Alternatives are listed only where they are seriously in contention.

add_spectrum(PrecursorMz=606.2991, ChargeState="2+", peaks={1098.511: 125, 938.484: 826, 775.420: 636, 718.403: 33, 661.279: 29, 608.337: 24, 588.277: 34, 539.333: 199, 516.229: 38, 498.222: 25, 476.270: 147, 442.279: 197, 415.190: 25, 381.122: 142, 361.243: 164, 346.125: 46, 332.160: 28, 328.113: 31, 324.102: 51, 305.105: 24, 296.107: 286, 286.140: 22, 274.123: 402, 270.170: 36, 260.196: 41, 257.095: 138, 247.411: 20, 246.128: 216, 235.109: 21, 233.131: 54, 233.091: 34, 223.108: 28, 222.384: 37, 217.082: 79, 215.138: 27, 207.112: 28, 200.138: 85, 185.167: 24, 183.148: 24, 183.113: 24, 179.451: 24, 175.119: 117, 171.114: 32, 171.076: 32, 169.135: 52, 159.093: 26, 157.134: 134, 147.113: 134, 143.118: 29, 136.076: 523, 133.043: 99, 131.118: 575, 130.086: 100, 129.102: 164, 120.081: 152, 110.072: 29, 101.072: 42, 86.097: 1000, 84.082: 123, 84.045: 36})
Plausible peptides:
#1 IC(+57.02)YGIEDTLK - 90%
Formula: C53H86N12O18S | Calculated mass: 1210.5904 Da | Bonds covered: 8 of 9 | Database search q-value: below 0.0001 | Measured neutral mass: 1210.584 Da | Residues the ladder does not order: I5-E6
Marked peaks: 84.045 = E-H2O immonium | 84.082 = K-NH3 immonium | 86.097 = L/I immonium | 129.102 = y_1-H2O | 130.086 = y_1-NH3 | 133.043 = C(cam) immonium | 136.076 = Y immonium | 143.118 = int. GI-CO | 147.113 = y_1 | 171.114 = int. GI | 215.138 = int. TL | 217.082 = int. DT | 246.128 = a_2 | 260.196 = y_2 | 274.123 = b_2 | 296.107 = int. C(+57.02)Y-CO | 324.102 = int. C(+57.02)Y | 328.113 = int. EDT-H2O | 346.125 = int. EDT | 361.243 = y_3 | 381.122 = int. C(+57.02)YG | 476.270 = y_4 | 588.277 = y_5-NH3 | 718.403 = y_6 | 775.420 = y_7 | 938.484 = y_8 | 1098.511 = y_9

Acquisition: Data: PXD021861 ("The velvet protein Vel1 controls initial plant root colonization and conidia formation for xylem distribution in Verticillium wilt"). Sampled organism(s): Verticillium dahliae JR2. The enzyme used for digestion was trypsin. Measurements were performed with Q Exactive HF as the instrument. The software merged each recognised isotope cluster into one peak at charge 1.